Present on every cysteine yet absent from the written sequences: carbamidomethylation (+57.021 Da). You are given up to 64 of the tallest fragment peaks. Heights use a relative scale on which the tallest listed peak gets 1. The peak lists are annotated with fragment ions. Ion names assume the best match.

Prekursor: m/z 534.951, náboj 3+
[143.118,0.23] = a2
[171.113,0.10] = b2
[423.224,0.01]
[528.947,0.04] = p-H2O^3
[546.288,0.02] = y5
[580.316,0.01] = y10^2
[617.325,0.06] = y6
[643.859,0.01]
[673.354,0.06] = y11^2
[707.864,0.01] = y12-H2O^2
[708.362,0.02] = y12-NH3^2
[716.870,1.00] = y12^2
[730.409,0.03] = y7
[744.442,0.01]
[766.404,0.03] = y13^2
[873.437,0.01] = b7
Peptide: AVSWRSWLANEGVK
Estimated confidence: high
Theoretical neutral mass: 1601.8314 Da | Explained intensity: 98% | Bond coverage: 7 of 13 | Residues the ladder does not order: R5-W7, N10-K14

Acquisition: Conditions of this sample: run type: standard. The peptide ions were fragmented by HCD. Sample: chemically synthesised peptides.